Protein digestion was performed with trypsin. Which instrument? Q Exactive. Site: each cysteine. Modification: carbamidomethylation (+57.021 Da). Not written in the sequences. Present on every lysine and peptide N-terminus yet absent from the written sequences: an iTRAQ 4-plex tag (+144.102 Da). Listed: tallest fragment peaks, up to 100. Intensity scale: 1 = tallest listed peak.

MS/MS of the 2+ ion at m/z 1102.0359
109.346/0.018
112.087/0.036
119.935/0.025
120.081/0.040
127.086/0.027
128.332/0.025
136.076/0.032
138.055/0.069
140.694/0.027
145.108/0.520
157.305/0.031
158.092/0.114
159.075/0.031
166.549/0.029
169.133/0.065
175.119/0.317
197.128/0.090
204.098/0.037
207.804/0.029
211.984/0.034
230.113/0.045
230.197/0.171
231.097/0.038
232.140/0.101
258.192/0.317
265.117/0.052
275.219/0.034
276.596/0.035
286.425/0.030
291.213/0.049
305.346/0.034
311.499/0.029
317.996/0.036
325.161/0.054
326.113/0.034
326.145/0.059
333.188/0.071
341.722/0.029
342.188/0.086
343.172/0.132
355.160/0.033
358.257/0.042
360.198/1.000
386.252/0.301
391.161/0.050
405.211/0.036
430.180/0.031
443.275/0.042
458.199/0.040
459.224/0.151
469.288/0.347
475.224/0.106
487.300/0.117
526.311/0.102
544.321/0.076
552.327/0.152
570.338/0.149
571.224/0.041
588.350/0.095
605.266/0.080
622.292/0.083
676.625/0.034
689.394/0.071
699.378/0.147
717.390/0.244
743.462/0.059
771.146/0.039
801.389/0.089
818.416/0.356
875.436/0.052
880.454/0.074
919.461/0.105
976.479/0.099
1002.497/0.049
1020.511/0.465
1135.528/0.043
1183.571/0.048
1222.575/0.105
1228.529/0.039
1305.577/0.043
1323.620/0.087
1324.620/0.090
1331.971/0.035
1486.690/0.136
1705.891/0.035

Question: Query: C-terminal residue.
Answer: R, that is, arginine.

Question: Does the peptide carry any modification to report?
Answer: Negative.

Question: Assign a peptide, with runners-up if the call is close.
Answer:
- IQTTEYTSDTTPVFDQGR (0.99)

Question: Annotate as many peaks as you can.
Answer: {"y1": 175.119, "y2": 232.140, "y3": 360.198, "y4": 475.224, "y5": 622.292, "y7": 818.416, "y8": 919.461, "y9": 1020.511, "y10": 1135.528, "y11": 1222.575, "y12": 1323.620, "y13": 1486.690, "b1": 258.192, "b2": 386.252, "b3": 487.300, "b4": 588.350, "b5": 717.390, "b6": 880.454, "b9": 1183.571, "y1-NH3": 158.092, "y3-H2O": 342.188, "y3-NH3": 343.172, "y4-NH3": 458.199, "y5-NH3": 605.266, "y7-NH3": 801.389, "y9-H2O": 1002.497, "b3-H2O": 469.288, "b4-H2O": 570.338, "b5-H2O": 699.378, "a1": 230.197, "a2": 358.257, "a5": 689.394, "internal PV-CO": 169.133, "internal PV": 197.128, "internal QT": 230.113, "internal TE": 231.097, "internal YT": 265.117, "internal FDQ": 391.161, "internal PVFD": 459.224, "immonium R-NH3": 112.087, "immonium F": 120.081, "immonium Y": 136.076, "cleaved tag": 145.108, "y12 13C": 1324.620}

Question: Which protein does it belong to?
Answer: Testis-specific expressed protein 55 (Tex55, A6X8Z9), residues 290 to 307.

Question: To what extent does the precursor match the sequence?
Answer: Theoretical m/z 1102.0354; mass error +0.5 ppm.